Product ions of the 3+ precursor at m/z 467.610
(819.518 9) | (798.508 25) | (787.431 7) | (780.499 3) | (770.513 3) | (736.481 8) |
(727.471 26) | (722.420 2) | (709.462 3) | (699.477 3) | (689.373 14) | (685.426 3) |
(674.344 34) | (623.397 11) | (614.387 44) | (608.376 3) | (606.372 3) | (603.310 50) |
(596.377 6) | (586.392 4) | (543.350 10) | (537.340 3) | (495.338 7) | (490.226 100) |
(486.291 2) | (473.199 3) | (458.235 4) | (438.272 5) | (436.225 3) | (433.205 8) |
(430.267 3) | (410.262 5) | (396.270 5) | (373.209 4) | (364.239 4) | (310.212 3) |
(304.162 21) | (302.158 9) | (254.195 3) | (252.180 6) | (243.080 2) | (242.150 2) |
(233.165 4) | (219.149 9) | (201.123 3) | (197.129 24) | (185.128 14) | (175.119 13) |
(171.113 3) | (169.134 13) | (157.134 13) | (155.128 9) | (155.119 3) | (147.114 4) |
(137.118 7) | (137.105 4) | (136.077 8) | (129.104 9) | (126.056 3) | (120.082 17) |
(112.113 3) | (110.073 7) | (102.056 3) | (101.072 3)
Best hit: KLSTIALALGEER
Assignment confidence: 99%
Cleavages seen: 9 of 12
Protein match: Serine/threonine-protein phosphatase PP2A 65 kDa regulatory subunit (Pp2A-29B, P36179)
Protein positions: 36-48
Organism: Drosophila melanogaster
Stretches of unproven order: K1-T4
Assignments: E immonium 102.056; internal IA-28 157.134; internal LG 171.113; y1 175.119; internal IA 185.128; internal LS 201.123; internal ALG 242.150; y5(2+) 302.158; y2 304.162; b7(2+) 364.239; internal STIA 373.209; b4 430.267; y3 433.205; y4-17 473.199; y4 490.226; b5 543.350; a6 586.392; b6-18 596.377; y5 603.310; b6 614.387; y6 674.344; a7 699.477; b7-18 709.462; b7 727.471; a8 770.513; b8-18 780.499; y7 787.431; b8 798.508

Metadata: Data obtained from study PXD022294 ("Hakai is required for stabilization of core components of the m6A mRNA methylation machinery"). Taxon: Drosophila melanogaster. Conditions of this sample: strain: S2R+; material: cells; silac mix: Hakai knockdown (heavy) vs lacZ control knockdown (light), forward. Digested with trypsin. Setup: Q Exactive Plus, HCD.